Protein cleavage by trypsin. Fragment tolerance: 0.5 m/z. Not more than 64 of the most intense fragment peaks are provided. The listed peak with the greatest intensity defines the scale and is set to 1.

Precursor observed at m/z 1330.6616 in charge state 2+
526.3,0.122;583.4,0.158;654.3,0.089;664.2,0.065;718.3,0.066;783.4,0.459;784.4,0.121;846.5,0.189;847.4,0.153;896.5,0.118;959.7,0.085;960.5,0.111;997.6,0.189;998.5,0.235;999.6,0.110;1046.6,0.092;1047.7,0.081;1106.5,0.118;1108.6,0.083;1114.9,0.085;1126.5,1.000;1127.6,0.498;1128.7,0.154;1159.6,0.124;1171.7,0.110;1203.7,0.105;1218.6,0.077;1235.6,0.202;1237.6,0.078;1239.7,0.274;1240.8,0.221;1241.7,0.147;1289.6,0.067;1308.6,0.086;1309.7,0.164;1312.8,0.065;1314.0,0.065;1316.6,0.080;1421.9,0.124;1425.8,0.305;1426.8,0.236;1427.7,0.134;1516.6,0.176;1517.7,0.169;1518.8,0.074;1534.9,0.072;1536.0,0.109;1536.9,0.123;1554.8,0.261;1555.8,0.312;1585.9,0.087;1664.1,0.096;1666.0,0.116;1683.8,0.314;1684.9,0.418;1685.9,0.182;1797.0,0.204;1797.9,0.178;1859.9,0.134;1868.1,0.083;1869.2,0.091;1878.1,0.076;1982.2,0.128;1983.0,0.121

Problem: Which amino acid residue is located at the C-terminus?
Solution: K, that is, lysine.

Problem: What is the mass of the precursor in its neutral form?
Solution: Evaluating 2 × (m/z − 1.00728) gives 2659.309 Da.

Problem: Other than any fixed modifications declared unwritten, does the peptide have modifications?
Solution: None to report.

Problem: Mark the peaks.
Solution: 526.3 -> y4, 583.4 -> y5, 654.3 -> y6, 783.4 -> y7, 896.5 -> y8, 997.6 -> y9, 1126.5 -> y10, 1239.7 -> y11, 664.2 -> y12 2+, 1425.8 -> y13, 1554.8 -> y14, 1683.8 -> y15, 1797.0 -> y16, 1868.1 -> y17, 1106.5 -> b10, 1235.6 -> b11, 1534.9 -> b14, 1878.1 -> b17, 1108.6 -> y10-H2O, 1309.7 -> y12-NH3, 846.5 -> b8-H2O, 960.5 -> b9-NH3, 1218.6 -> b11-NH3, 1316.6 -> b12-H2O, 1859.9 -> b17-H2O, 784.4 -> y7 iso1, 1127.6 -> y10 iso1, 1240.8 -> y11 iso1, 1426.8 -> y13 iso1, 1555.8 -> y14 iso1, 1797.9 -> y16 iso1, 1869.2 -> y17 iso1

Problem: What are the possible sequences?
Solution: ELAFFANALEEVSIETIEAGFMTK
Conf.: high
Could also be: none

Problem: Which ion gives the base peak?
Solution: m/z 1126.5 represents y10, namely the last 10 residues (ETIEAGFMTK), charge 1+.

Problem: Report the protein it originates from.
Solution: Isocitrate dehydrogenase [NADP] cytoplasmic (IDH1, O75874, Homo sapiens), residues 351 to 374.